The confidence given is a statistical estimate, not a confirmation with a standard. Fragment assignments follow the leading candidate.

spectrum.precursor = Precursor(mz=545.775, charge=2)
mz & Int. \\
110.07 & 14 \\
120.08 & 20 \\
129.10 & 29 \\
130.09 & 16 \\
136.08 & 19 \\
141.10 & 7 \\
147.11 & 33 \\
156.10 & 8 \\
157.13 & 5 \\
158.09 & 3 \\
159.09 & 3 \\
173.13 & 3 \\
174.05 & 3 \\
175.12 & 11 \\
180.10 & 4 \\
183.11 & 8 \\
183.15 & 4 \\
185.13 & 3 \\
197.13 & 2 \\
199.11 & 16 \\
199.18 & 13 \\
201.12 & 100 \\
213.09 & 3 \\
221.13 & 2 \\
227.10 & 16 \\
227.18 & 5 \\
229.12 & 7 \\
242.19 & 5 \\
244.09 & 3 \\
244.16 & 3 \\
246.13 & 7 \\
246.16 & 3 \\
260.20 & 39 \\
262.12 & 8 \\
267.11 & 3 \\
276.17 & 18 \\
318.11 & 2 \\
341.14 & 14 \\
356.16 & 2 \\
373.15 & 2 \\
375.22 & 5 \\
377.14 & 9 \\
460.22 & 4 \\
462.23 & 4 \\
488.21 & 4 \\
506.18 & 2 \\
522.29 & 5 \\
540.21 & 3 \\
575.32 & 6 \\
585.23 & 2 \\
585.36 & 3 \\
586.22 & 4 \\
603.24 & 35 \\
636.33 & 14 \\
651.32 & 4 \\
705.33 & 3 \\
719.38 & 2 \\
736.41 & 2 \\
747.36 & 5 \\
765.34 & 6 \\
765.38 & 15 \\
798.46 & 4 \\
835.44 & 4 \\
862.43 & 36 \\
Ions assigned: y1 (147.11); y2 (260.20); y3 (375.22); y4 (522.29); y5 (636.33); y6 (765.38); y7 (862.43); b2 (229.12); y1-H2O (129.10); y1-NH3 (130.09); y2-H2O (242.19); a2 (201.12); int(PE-CO) (199.11); int(PE) (227.10); int(EN) (244.09); int(NF) (262.12); int(PEN) (341.14); int(NFD) (377.14); int(PENF) (488.21); int(ENFD) (506.18); int(PENFD) (603.24); immonium F (120.08)
Peptide: DIPENFDIK - 0.99
PTMs: none; Molecular formula: C49H75N11O17; Calculated mass: 1089.5342 Da; Intensity explained: 66%; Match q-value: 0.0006; Protein: rRNA adenine N(6)-methyltransferase (LOC118279284, A0A2H1V834); Location: 258-266

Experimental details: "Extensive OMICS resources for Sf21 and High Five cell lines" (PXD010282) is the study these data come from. Organisms in this study: Spodoptera frugiperda and Trichoplusia ni. Experimental condition: strain: Sf21; material: cells; extract: tryptic peptides, high pH reversed-phase prefractionated; method: MaxQuant Andromeda peak list, HCD FTMS. The digesting enzyme was trypsin. These are deconvoluted peaks, so an ion of higher charge, the precursor included, can appear at its 1+ m/z.